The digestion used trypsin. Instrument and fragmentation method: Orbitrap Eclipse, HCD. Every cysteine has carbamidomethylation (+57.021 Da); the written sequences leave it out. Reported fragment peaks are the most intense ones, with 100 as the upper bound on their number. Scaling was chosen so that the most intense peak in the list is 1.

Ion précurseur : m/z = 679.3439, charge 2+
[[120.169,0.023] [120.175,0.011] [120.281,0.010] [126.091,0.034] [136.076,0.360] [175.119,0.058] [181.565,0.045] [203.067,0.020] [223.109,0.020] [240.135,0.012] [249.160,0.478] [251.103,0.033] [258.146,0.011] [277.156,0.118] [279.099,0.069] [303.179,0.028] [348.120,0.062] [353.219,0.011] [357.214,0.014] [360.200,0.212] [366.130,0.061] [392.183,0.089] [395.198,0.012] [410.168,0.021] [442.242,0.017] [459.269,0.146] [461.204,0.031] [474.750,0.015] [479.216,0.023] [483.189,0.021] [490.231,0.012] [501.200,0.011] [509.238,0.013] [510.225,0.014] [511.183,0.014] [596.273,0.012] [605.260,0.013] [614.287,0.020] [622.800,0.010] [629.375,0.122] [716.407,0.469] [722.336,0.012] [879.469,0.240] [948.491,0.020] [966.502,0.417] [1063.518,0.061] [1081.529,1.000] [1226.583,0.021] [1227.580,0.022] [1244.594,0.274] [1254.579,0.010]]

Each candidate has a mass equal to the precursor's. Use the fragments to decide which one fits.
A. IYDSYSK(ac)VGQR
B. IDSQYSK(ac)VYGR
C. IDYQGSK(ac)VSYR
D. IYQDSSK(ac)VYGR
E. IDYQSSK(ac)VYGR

(A)

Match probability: 99%
Peak identities: 126.091 [imm. K(ac)-NH3], 136.076 [imm. Y], 175.119 [y1], 203.067 [DS internal], 223.109 [SY-CO internal], 240.135 [SK(ac)-H2O internal], 249.160 [a2], 251.103 [SY internal], 258.146 [SK(ac) internal], 277.156 [b2], 279.099 [YD internal], 303.179 [y2], 348.120 [YDS-H2O internal], 357.214 [SK(ac)V internal], 360.200 [y3], 366.130 [YDS internal], 392.183 [b3], 442.242 [y4-NH3], 459.269 [y4], 461.204 [b4-H2O], 474.750 [y8-H2O^2], 479.216 [b4], 614.287 [y10-NH3^2], 622.800 [y10^2], 629.375 [y5], 716.407 [y6], 879.469 [y7], 948.491 [y8-H2O], 966.502 [y8], 1063.518 [y9-H2O], 1081.529 [y9], 1226.583 [y10-H2O], 1227.580 [y10-H2O iso1], 1244.594 [y10]